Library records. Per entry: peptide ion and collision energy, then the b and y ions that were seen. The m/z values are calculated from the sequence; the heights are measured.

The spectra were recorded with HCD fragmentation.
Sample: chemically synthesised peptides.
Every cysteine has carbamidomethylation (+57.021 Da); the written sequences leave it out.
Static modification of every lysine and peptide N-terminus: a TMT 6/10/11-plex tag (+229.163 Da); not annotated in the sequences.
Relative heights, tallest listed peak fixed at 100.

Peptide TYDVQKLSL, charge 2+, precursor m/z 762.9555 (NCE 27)
331.218/30 <b1>
332.218/4 <y3>
494.281/11 <b2>
597.350/46 <b6++>
597.850/26 <y8++>
609.308/85 <b3>
653.892/100 <b7++>
689.476/11 <y4>
697.408/67 <b8++>
708.377/10 <b4>
817.534/9 <y5>
836.435/7 <b5>
916.603/38 <y6>
1031.630/5 <y7>
1194.693/9 <y8>

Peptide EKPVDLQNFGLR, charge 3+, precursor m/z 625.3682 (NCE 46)
175.119/51 <y1>
288.203/3 <y2>
345.224/7 <y3>
358.739/22 <b2++>
359.213/30 <b1>
407.265/5 <b3++>
456.800/9 <b4++>
492.293/10 <y4>
514.313/100 <b5++>
570.855/13 <b6++>
606.336/9 <y5>
634.884/13 <b7++>
691.906/7 <b8++>
716.471/4 <b2>
734.394/8 <y6>
758.446/2 <y11++>
847.478/49 <y7>
962.505/9 <y8>
1027.619/8 <b5>
1061.574/4 <y9>
1158.627/19 <y10>

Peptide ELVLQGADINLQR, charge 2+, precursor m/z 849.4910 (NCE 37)
175.119/45 <y1>
303.178/7 <y2>
359.213/85 <b1>
416.262/8 <y3>
472.297/96 <b2>
530.305/9 <y4>
571.365/93 <b3>
643.389/100 <y5>
684.449/46 <b4>
758.416/7 <y6>
812.508/27 <b5>
829.453/6 <y7>
869.529/10 <b6>
886.474/37 <y8>
940.567/12 <b7>
1014.533/30 <y9>
1055.593/47 <b8>
1127.617/53 <y10>
1168.677/9 <b9>
1226.685/33 <y11>
1282.720/11 <b10>
1339.769/28 <y12>
1395.804/3 <b11>

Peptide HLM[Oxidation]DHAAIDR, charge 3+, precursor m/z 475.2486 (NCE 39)
175.119/72 <y1>
184.118/5 <b1++>
240.660/5 <b2++>
290.146/6 <y2>
314.178/4 <b3++>
341.685/21 <y6++>
367.229/70 <b1>
371.691/7 <b4++>
403.230/16 <y3>
440.221/14 <b5++>
474.267/71 <y4>
475.739/8 <b6++>
480.313/31 <b2>
511.258/3 <b7++>
545.304/100 <y5>
627.349/6 <b3>
682.363/19 <y6>
742.376/14 <b4>
797.390/7 <y7>

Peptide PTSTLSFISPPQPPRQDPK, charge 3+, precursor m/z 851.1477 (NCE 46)
376.276/20 <y1>
428.271/13 <b2>
473.328/100 <y2>
515.303/16 <b3>
533.814/3 <y7++>
588.355/16 <y3>
616.350/35 <b4>
716.414/5 <y4>
729.434/27 <b5>
816.466/44 <b6>
963.535/18 <b7>
1066.621/6 <y7>
1076.619/7 <b8>
1163.651/6 <b9>
1388.785/8 <y10>
1475.817/3 <y11>
1588.901/3 <y12>

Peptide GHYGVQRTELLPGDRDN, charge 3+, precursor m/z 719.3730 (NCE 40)
133.061/16 <y1>
248.088/6 <y2>
287.192/30 <b1>
294.161/12 <b3++>
322.671/50 <b4++>
337.149/4 <y6++>
372.206/15 <b5++>
404.189/45 <y3>
424.251/64 <b2>
436.235/18 <b6++>
514.285/16 <b7++>
576.237/10 <y5>
587.314/23 <b3>
629.331/100 <b9++>
644.335/43 <b4>
673.290/57 <y6>
685.873/74 <b10++>
742.415/49 <b11++>
743.404/42 <b5>
786.374/18 <y7>
819.452/7 <b13++>
871.462/16 <b6>
876.965/22 <b14++>
899.458/15 <y8>
935.464/7 <y16++>
1028.501/8 <y9>
1129.548/10 <y10>